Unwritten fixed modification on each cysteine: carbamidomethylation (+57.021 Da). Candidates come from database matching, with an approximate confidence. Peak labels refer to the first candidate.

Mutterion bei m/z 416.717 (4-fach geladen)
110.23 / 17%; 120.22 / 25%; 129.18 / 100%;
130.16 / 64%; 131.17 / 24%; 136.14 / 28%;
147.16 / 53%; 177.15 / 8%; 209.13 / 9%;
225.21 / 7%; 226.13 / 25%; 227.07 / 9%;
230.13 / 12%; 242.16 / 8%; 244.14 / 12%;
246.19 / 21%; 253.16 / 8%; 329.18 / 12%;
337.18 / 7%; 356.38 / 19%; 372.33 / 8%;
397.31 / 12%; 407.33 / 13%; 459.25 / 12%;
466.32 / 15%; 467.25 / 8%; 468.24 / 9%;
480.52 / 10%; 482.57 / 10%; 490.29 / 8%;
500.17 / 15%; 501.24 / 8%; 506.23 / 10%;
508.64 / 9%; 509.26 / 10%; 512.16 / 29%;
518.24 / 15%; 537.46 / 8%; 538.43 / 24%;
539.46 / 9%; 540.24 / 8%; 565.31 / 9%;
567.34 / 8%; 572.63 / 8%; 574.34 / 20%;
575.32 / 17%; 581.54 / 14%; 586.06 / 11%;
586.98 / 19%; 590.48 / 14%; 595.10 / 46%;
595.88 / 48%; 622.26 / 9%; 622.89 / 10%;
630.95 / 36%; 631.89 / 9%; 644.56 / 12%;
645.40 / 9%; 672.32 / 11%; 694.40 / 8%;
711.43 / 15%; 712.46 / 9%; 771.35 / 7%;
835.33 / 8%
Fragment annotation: 147.16 -> y1 +K, 246.19 -> y2 +V, 459.25 -> y4 +NV, 574.34 -> y5 +D, 711.43 -> y6 +H, 356.38 -> y6++, 480.52 -> y8++ +FT, 590.48 -> y10++ +YG, 242.16 -> b2 +LQ, 129.18 -> y1-H2O, 694.40 -> y6-NH3, 225.21 -> b2-NH3, 835.33 -> b7-NH3, 329.18 -> a3, 110.23 -> immonium H, 120.22 -> immonium F, 136.14 -> immonium Y
Top hit: LQDKYGFTHDNVVK
Reliability: confident, 99%
Modifications: none | Elemental formula: C75H114N20O23 | Share of listed intensity explained: 35% | Bonds covered: 8 of 13 | Precursor neutral mass: 1662.839 Da | Order not fixed by the main ion series: L1-Q2, D3-K4, Y5-G6, F7-T8, N11-V12

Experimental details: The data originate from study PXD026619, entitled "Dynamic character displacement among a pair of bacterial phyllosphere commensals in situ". Organisms in this study: Rhizobium sp. Leaf68 and Sphingomonas sp. Leaf257. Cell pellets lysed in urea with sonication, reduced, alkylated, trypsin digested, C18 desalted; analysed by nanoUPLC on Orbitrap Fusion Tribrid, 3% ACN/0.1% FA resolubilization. Proteolysis: trypsin. Measured on Orbitrap Fusion (HCD). MS2 resolution: low (0.5 m/z tolerance).